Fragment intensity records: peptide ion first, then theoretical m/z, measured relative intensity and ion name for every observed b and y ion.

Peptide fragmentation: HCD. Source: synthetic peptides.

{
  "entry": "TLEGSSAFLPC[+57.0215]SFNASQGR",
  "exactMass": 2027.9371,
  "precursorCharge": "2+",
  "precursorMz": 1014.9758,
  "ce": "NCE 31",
  "mz": [175.119,215.139,232.140,344.182,360.199,401.203,447.231,488.235,518.268,562.251,632.311,646.304,692.327,779.379,793.373,866.411,906.457,1026.442,1123.495,1236.579,1383.647,1454.685,1541.717,1628.749,1685.770],
  "I": [2,8,3,3,2,2,5,1,4,4,5,4,1,3,2,4,1,3,100,20,14,6,4,1,2],
  "ion": ["y1","b2","y2","b3","y3","b4","y4","b5","y5","y10^2+","y6","b7","y12^2+","y7","b8","y8","b9","y9","y10","y11","y12","y13","y14","y15","y16"]
}

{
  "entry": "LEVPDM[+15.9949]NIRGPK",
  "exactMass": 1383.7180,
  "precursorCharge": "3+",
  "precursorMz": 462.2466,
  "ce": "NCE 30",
  "mz": [243.134,244.166,301.187,342.202,416.229,457.288,473.742,522.269,570.372,571.803,636.324,684.415,831.451,946.477,1043.530],
  "I": [46,1,3,2,9,4,7,100,2,35,7,4,3,6,4],
  "ion": ["b2","y2","y3","b3","y7^2+","y4","y8^2+","y9^2+","y5","y10^2+","y11^2+","y6","y7","y8","y9"]
}

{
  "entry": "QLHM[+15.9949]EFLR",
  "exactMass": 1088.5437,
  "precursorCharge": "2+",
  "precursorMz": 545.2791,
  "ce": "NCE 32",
  "mz": [175.119,242.150,288.203,379.209,424.708,435.271,481.250,564.314,711.349,848.408,961.492],
  "I": [51,10,12,13,100,27,14,44,45,48,3],
  "ion": ["y1","b2","y2","b3","y6^2+","y3","y7^2+","y4","y5","y6","y7"]
}

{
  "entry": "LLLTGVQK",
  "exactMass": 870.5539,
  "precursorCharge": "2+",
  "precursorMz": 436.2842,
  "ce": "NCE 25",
  "mz": [147.113,227.175,275.171,323.200,340.259,379.742,431.261,532.309,645.393,758.477],
  "I": [1,36,5,3,2,1,8,27,100,16],
  "ion": ["y1","b2","y2","y6^2+","b3","y7^2+","y4","y5","y6","y7"]
}

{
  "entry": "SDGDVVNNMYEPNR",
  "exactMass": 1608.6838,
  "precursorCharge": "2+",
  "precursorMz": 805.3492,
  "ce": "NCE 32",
  "mz": [175.119,203.066,260.088,289.162,375.115,386.215,474.183,515.257,573.251,678.321,687.294,801.337,809.361,923.404,932.378,1037.447,1136.515,1235.584,1350.611,1407.632],
  "I": [13,23,11,3,59,90,30,33,7,40,3,2,28,34,2,100,77,10,2,3],
  "ion": ["y1","b2","b3","y2","b4","y3","b5","y4","b6","y5","b7","b8","y6","y7","b9","y8","y9","y10","y11","y12"]
}

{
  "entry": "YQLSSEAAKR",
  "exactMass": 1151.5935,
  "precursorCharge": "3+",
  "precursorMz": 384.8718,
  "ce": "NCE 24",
  "mz": [175.119,223.148,287.669,292.129,303.214,331.185,374.251,374.701,405.213,431.243,445.288,495.272,574.331,661.363,748.395],
  "I": [6,5,2,28,4,19,12,50,2,100,19,14,10,25,26],
  "ion": ["y1","y4^2+","y5^2+","b2","y2","y6^2+","y3","y7^2+","b3","y8^2+","y4","y9^2+","y5","y6","y7"]
}

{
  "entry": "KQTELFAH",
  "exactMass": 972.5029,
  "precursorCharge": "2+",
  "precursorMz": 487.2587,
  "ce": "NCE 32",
  "mz": [156.077,227.114,257.161,358.208,374.182,423.211,487.266,600.335,616.309,717.357,747.404,818.441,845.415],
  "I": [100,35,7,2,19,1,44,6,6,34,5,10,11],
  "ion": ["y1","y2","b2","b3","y3","y7^2+","y4","b5","y5","y6","b6","b7","y7"]
}